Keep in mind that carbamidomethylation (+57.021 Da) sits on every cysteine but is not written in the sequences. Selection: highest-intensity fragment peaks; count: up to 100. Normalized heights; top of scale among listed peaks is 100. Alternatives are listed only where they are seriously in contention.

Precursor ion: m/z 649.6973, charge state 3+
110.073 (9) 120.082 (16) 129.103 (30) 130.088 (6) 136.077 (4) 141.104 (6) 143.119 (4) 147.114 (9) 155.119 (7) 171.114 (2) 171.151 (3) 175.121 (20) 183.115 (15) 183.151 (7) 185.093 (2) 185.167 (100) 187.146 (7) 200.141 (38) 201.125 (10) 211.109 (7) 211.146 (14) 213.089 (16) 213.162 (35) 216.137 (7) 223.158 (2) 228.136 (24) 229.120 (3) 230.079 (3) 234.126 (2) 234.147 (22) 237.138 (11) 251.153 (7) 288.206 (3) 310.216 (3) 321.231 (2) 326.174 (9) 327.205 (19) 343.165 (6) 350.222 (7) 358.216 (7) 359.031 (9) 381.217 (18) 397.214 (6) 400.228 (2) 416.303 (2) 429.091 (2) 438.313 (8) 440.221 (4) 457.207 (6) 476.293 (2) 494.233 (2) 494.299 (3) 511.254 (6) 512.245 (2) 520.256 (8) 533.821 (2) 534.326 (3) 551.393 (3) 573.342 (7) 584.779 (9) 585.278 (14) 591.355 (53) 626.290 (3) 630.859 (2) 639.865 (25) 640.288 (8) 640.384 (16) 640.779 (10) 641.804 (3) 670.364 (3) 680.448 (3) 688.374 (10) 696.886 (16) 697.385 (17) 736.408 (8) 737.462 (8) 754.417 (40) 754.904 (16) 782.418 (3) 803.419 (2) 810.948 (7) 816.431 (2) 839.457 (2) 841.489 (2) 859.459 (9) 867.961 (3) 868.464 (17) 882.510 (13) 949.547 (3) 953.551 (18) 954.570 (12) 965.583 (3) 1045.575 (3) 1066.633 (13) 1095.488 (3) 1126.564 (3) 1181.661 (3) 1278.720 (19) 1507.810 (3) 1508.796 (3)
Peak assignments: a2 185.167, y5 591.355, y6 754.417, int(AK) 200.141, b2 213.162, y1-H2O 129.103, y11^2+ 639.865, int(LN) 228.136, y2 234.147, b3 327.205, y11 1278.720, y3 381.217, y8 953.551, y12^2+ 13C 697.385, y12^2+ 696.886, immonium F 120.082, int(PD) 213.089, int(PL) 211.146, y7 882.510, y9 1066.633, y12-NH3^2+ 688.374, int(ID-CO) 201.125, int(PDL) 326.174, y1 147.114, y15-NH3^2+ 859.459, y6-H2O 736.408, int(PLF) 358.216, y2-H2O 216.137, y5-H2O 573.342, y14^2+ 810.948, int(PL-CO) 183.151, int(PDLA) 397.214, int(NIDN) 457.207, y1-NH3 130.088, int(NID) 343.165, immonium Y 136.077, int(ID) 229.120, int(DN) 230.079, y15^2+ 867.961, y4 494.299, y10 1181.661, b12-NH3^2+ 670.364, y13 1507.810, y9^2+ 13C 534.326, int(PD-CO) 185.093, y4-H2O 476.293, y9^2+ 533.821, y11-H2O^2+ 630.859
Putative IDs:
* VLNIDNPDLAKYPLFSK 99%
Modifications: none | Formula: C91H143N21O26 | Calculated monoisotopic mass: 1946.0513 Da | Mass error: +9.6 ppm | Protein: tRNA wybutosine-synthesizing protein 5 (TYW5, A2RUC4) | Observed mass: 1946.070 Da

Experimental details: Organism of origin: Homo sapiens. The fragments were produced by HCD.